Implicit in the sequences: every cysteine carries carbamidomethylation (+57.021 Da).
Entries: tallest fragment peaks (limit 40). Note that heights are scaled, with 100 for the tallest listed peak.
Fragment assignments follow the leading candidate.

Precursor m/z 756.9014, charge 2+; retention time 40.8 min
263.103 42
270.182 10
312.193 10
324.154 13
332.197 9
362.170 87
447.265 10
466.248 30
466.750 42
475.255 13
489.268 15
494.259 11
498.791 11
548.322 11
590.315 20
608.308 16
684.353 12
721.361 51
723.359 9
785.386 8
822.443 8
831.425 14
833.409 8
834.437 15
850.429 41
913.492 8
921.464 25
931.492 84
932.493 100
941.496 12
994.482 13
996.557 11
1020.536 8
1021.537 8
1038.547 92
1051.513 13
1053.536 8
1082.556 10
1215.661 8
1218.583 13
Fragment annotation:
- b2, 263.103
- int(PPE), 324.154
- b3, 362.170
- b4, 475.255
- int(PPEGL), 494.259
- int(PPEGLN), 608.308
- y9, 941.496
- y10-H2O, 1020.536
- y10-H2O M+1, 1021.537
- y10, 1038.547
- b10, 1082.556
Candidate: FDVLPPEGLNLEAV 90%
Modifications: none
Theoretical neutral mass: 1511.7872 Da
Share of listed intensity explained: 34%
Bonds covered: 5 of 13
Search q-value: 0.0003
Taxon: Myxococcus xanthus
Precursor neutral mass: 1511.788 Da
Termini: one end was not made by the enzyme
Residues whose order the peaks leave open: F1-D2, P6-N10, L11-V14

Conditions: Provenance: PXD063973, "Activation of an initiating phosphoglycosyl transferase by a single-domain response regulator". Organism(s): Myxococcus xanthus DK 1622. Experimental condition: strain: DK1622 background; material: cells. The enzyme used for digestion was trypsin. Fragmentation was carried out by HCD, with Orbitrap Exploris 480 as the instrument.